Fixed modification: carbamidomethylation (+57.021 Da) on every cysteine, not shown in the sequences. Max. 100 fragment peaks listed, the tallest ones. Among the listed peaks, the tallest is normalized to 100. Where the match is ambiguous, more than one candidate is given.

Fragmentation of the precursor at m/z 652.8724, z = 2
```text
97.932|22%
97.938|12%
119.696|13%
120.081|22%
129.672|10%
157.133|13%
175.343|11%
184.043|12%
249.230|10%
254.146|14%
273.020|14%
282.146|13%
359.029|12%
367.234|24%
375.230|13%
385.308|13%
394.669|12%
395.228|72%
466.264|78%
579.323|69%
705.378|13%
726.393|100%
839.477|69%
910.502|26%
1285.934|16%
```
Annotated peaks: y3 = 375.23, y5 = 579.32, y6 = 726.39, y7 = 839.48, y8 = 910.50, b3 = 282.15, b4 = 395.23, b5 = 466.26, a3 = 254.15, a4 = 367.23, imm(F) = 120.08
Best hit: [Gln->pyro-Glu]-QGILALFGFLSR
How sure: very high
Mods: cyclisation to pyroglutamate on the N-terminus; Chemical formula: C63H97N15O15; Mass error: +1.1 ppm; Share of listed intensity explained: 73%; Backbone bonds with an ion: 6 of 11; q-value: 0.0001; Protein: Protein TEX261 (NEMVEDRAFT_v1g226179, A7RGW6); Observed mass: 1303.730 Da

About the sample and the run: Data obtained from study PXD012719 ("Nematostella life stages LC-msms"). This sample is of Nematostella vectensis origin. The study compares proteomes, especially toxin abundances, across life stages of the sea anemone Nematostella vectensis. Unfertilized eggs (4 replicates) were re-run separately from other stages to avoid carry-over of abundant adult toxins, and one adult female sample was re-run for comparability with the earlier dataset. Enzyme used for proteolysis: trypsin. Peptides were fragmented with HCD and the spectra were recorded on Q Exactive.